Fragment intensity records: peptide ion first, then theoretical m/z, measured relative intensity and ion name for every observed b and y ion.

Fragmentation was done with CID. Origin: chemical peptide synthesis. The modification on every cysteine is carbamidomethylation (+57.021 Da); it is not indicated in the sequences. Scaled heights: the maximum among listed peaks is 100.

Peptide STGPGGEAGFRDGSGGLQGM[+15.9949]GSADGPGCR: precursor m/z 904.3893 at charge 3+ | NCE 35
392.171	3	y3
457.204	3	b6
489.224	13	y4
512.203	3	y10++
540.714	6	y11++
546.245	100	y5
586.247	6	b7
595.265	6	b13++
604.743	10	y12++
638.781	16	b14++
657.284	6	b8
661.272	39	y6
689.796	10	y14++
695.803	6	b16++
714.305	3	b9
718.306	19	y15++
732.309	29	y7
752.345	13	b17++
761.822	6	y16++
790.333	48	y17++
816.374	68	b18++
819.341	23	y8
844.885	16	b19++
847.846	23	y18++
861.374	16	b10
876.363	48	y9
918.402	6	b20++
925.897	23	y19++
946.913	6	b21++
990.429	19	b22++
999.431	19	y20++
1017.475	26	b11
1023.398	19	y10
1025.948	10	b23++
1027.942	71	y21++
1063.461	87	y22++
1080.420	64	y11
1083.461	74	b24++
1111.972	6	b25++
1127.982	32	y23++
1132.502	19	b12
1156.493	39	y24++
1160.498	3	b26++
1185.003	23	y25++
1189.009	6	b27++
1189.523	6	b13
1208.478	19	y12
1233.530	29	y26++
1262.040	39	y27++
1269.024	6	b28++
1276.555	26	b14
1321.562	3	y13
1333.577	6	b15
1503.682	13	b17

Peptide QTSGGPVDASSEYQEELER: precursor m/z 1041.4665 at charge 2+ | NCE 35
304.162	2	y2
417.246	12	y3
431.188	2	b5
528.241	4	b6
546.288	16	y4
591.767	6	y9++
627.310	5	b7
635.283	1	y10++
675.331	25	y5
742.337	10	b8
777.850	6	y13++
803.389	31	y6
813.374	5	b9
826.376	22	y14++
854.887	23	y15++
883.397	28	y16++
900.406	4	b10
926.913	41	y17++
966.453	60	y7
977.437	6	y18++
987.438	2	b11
1095.495	27	y8
1116.480	5	b12
1182.527	63	y9
1269.559	88	y10
1279.544	4	b13
1340.596	77	y11
1407.602	4	b14
1455.623	100	y12
1536.645	4	b15
1554.692	2	y13
1651.745	19	y14
1665.688	3	b16
1708.766	6	y15
1765.787	8	y16
1778.771	2	b17
1852.820	5	y17
1907.814	3	b18

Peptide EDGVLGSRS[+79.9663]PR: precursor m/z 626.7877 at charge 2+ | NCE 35
245.077	3	b2
272.172	100	y2
302.098	1	b3
341.655	3	y5++
370.166	3	y6++
401.167	2	b4
426.708	9	y7++
439.170	5	y3
476.242	4	y8++
491.206	2	b9++
504.753	74	y9++
514.251	9	b5
539.732	4	b10++
562.266	20	y10++
571.272	4	b6
595.271	30	y4
682.303	4	y5
739.325	11	y6
814.405	3	b8
852.409	10	y7
981.404	15	b9
1008.499	1	y9
1078.456	4	b10

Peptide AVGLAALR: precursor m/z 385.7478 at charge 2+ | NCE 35
171.113	30	b2
175.119	9	y1
228.134	5	b3
272.184	3	y5++
288.203	5	y2
300.695	3	y6++
341.218	23	b4
350.229	3	y7++
359.240	15	y3
412.255	11	b5
430.277	42	y4
483.293	3	b6
543.361	4	y5
596.377	4	b7
600.383	100	y6

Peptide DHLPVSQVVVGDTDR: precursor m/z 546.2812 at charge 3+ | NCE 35
175.119	1	y1
290.146	1	y2
331.659	11	y6++
366.177	2	b3
381.193	18	y7++
389.198	9	b7++
391.194	3	y3
430.727	7	y8++
438.732	49	b8++
463.230	2	b4
488.267	100	b9++
494.757	3	y9++
506.221	15	y4
537.801	95	b10++
562.298	3	b5
563.242	77	y5
566.311	21	b11++
623.825	4	b12++
636.333	2	y12++
649.330	2	b6
662.310	58	y6
674.349	7	b13++
761.379	28	y7
777.389	11	b7
860.447	5	y8
876.457	28	b8
975.526	9	b9

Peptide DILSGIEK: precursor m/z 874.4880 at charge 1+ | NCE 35
276.155	9	y2
342.202	13	b3
389.239	16	y3
429.234	9	b4
446.261	50	y4
486.256	49	b5
533.293	100	y5
599.340	50	b6
646.377	81	y6
728.383	31	b7
759.461	94	y7

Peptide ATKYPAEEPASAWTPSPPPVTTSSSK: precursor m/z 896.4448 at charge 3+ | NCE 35
316.674	1	b6++
408.209	1	y4
452.243	9	y9++
464.250	6	b4
500.769	47	y10++
509.257	3	y5
544.285	4	y11++
561.303	2	b5
573.277	1	b11++
592.812	68	y12++
608.796	3	b12++
610.304	5	y6
632.340	1	b6
643.335	25	y13++
701.836	7	b13++
709.373	3	y7
736.375	7	y14++
752.359	61	b14++
761.383	6	b7
771.894	4	y15++
800.886	4	b15++
806.425	10	y8
815.410	5	y16++
844.402	22	b16++
850.928	1	y17++
903.478	7	y9
941.455	4	b18++
963.976	4	y19++
987.478	1	b9
989.981	1	b19++
1000.531	38	y10
1039.515	5	b20++
1058.515	4	b10
1087.563	13	y11
1090.039	2	b21++
1112.542	9	y22++
1145.547	2	b11
1184.616	100	y12
1194.074	5	y23++
1216.584	8	b12
1271.111	3	b25++
1285.663	14	y13
1402.664	9	b13
1471.743	2	y14
1503.711	38	b14
1687.796	4	b16

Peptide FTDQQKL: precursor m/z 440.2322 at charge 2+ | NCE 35
132.102	5	y1
249.123	36	b2
260.197	11	y2
316.174	1	y5++
364.150	7	b3
366.698	23	y6++
374.685	23	b6++
388.255	7	y3
492.209	6	b4
516.314	11	y4
620.267	17	b5
631.341	100	y5
732.389	20	y6
748.362	19	b6

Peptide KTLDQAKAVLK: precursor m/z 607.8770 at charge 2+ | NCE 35
230.150	2	b2
260.197	10	y2
343.234	3	b3
359.265	4	y3
379.250	1	y7++
428.748	2	b8++
430.302	10	y4
436.764	4	y8++
458.261	28	b4
478.282	7	b9++
493.306	12	y9++
534.824	33	b10++
543.830	100	y10++
558.397	8	y5
586.320	11	b5
629.434	10	y6
657.357	8	b6
757.493	31	y7
785.452	11	b7
856.489	5	b8
872.520	19	y8
955.557	26	b9
985.604	22	y9
1068.641	35	b10
1086.652	28	y10

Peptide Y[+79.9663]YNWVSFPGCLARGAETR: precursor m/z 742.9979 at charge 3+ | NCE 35
276.167	3	y2
380.707	2	y7++
407.100	6	b2
437.249	1	y8++
476.246	4	y4
517.264	1	y9++
521.143	4	b3
545.775	1	y10++
594.301	71	y11++
667.835	20	y12++
689.369	2	y6
707.223	23	b4
711.351	100	y13++
760.406	48	y7
806.291	24	b5
853.925	20	y15++
876.374	3	b14++
893.323	3	b6
910.947	11	y16++
911.892	19	b15++
1040.391	4	b7

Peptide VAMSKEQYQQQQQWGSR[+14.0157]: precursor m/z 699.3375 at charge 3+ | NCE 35
260.137	2	y4++
276.167	3	y2
302.153	6	b3
333.188	15	y3
388.196	3	y6++
389.185	2	b4
452.225	4	y7++
469.226	1	b8++
516.255	10	y8++
517.280	8	b5
519.267	38	y4
533.255	8	b9++
580.284	25	y9++
597.285	11	b10++
646.323	8	b6
647.326	29	y5
661.815	49	y10++
725.845	25	y11++
774.381	20	b7
775.385	29	y6
789.372	34	b13++
790.366	8	y12++
854.414	9	y13++
882.412	27	b14++
897.930	44	y14++
903.443	22	y7
910.923	6	b15++
937.445	20	b8
954.439	21	b16++
963.450	100	y15++
998.968	18	y16++
1031.502	13	y8
1065.503	12	b9
1159.560	2	y9
1193.562	7	b10
1321.620	3	b11
1322.624	1	y10

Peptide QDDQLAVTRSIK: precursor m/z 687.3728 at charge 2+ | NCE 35
244.093	6	b2
260.197	3	y2
347.229	5	y3
352.227	1	y6++
359.120	9	b3
387.745	1	y7++
444.287	3	y8++
487.178	5	b4
503.330	10	y4
508.317	29	y9++
514.262	4	b9++
557.778	11	b10++
565.830	100	y10++
600.262	13	b5
604.378	36	y5
614.320	30	b11++
623.344	9	y11++
671.299	6	b6
703.446	31	y6
770.368	4	b7
774.483	49	y7
871.416	3	b8
887.567	18	y8
1015.626	21	y9
1027.517	4	b9
1114.549	8	b10
1130.653	6	y10
1227.633	19	b11
1245.680	4	y11

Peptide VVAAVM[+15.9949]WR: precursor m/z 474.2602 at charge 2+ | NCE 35
175.119	7	y1
199.144	33	b2
270.181	10	b3
304.155	2	y4++
341.218	14	b4
361.198	11	y2
375.192	20	y6++
424.726	5	y7++
440.287	9	b5
508.234	13	y3
587.322	7	b6
607.302	22	y4
678.339	15	y5
749.376	100	y6
773.401	3	b7